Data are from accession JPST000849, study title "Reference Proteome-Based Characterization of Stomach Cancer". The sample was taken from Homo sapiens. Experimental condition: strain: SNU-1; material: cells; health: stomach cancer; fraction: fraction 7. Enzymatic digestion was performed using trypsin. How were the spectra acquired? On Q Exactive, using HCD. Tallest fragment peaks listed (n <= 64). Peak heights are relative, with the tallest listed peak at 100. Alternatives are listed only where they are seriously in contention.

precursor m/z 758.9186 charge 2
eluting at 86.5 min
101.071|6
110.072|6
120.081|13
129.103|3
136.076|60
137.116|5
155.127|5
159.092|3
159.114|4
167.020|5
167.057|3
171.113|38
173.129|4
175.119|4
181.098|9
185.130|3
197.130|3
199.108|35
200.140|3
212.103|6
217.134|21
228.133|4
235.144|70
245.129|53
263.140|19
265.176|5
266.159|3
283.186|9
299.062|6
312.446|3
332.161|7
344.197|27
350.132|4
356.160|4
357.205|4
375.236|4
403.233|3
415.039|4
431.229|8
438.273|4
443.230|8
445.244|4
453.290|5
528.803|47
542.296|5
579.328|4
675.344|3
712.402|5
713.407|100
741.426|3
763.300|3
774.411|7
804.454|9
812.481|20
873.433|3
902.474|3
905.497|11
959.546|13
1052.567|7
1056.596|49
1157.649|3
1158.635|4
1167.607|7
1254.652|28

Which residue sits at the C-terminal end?
Lysine (K)

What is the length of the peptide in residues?
Residues: 13.

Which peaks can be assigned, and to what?
m/z 155.13: y1 +K(+8)
m/z 283.19: y2 +Q
m/z 453.29: y4 +AV
m/z 713.41: y6 +PY
m/z 357.21: y6++
m/z 812.48: y7 +V
m/z 959.55: y8 +F
m/z 1056.60: y9 +P
m/z 528.80: y9++
m/z 1157.65: y10 +T
m/z 579.33: y10++
m/z 263.14: b2 +YV
m/z 137.12: y1-H2O
m/z 265.18: y2-H2O
m/z 266.16: y2-NH3
m/z 245.13: b2-H2O
m/z 443.23: b4-H2O
m/z 235.14: a2
m/z 171.11: int(AV)
m/z 181.10: int(PT-H2O)
m/z 197.13: int(VP)
m/z 199.11: int(PT)
m/z 200.14: int(VQ-CO)
m/z 228.13: int(VQ)
m/z 332.16: int(PYA)
m/z 344.20: int(PFV)
m/z 431.23: int(VPYA)
m/z 445.24: int(TPFV)
m/z 542.30: int(PTPFV)
m/z 101.07: Q immonium
m/z 120.08: F immonium
m/z 136.08: Y immonium

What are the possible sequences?
* YVPTPFVPYAVQK(+8) [0.99]

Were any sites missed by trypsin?
Count: 0.

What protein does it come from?
Glucose 1,6-bisphosphate synthase (PGM2L1, Q6PCE3), residues 151 to 163.